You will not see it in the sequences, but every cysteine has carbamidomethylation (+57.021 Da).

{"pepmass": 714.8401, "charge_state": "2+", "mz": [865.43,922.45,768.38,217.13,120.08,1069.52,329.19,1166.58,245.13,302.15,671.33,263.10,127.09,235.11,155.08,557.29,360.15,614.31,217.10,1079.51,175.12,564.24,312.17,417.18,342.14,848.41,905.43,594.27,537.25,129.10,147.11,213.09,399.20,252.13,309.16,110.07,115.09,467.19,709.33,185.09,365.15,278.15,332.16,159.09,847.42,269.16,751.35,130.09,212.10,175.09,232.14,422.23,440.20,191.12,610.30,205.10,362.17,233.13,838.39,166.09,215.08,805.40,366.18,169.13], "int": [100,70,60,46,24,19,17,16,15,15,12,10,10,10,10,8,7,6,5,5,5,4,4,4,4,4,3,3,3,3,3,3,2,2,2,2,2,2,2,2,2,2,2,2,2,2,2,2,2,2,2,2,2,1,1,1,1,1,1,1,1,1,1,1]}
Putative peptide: FDPFGPPGGPMPGR
ID confidence: 99%
Chemical formula: C66H93N17O17S
Intensity explained: 90%
Precursor neutral mass: 1427.666 Da
Order taken from the database: F1-D2, P10-M11
Peaks accounted for: 120.08 imm(F); 127.09 internal GP-CO; 155.08 internal GP; 175.12 y1; 185.09 internal DP-CO; 205.10 internal FG; 212.10 internal PGG; 213.09 internal DP; 217.13 internal PF-CO; 232.14 y2; 235.11 a2; 245.13 internal PF; 252.13 internal GPP; 263.10 b2; 302.15 internal PFG; 309.16 internal GPPG; 312.17 y3-NH3; 329.19 y3; 332.16 a3; 342.14 b3-H2O; 360.15 b3; 399.20 internal PFGP; 417.18 internal DPFG; 440.20 internal PGGPM; 537.25 internal PPGGPM; 557.29 y5; 564.24 b5; 614.31 y6; 671.33 y7; 751.35 y8-NH3; 768.38 y8; 848.41 y9-NH3; 865.43 y9; 905.43 y10-NH3; 922.45 y10; 1069.52 y11; 1166.58 y12

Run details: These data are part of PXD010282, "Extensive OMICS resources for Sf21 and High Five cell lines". The study's record names Spodoptera frugiperda and Trichoplusia ni. Conditions of this sample: strain: Sf21; material: cells; extract: tryptic peptides, high pH reversed-phase prefractionated; method: MaxQuant Andromeda peak list, HCD FTMS. Protease for the digest: trypsin. Note that fragments of known charge are reported as if singly charged.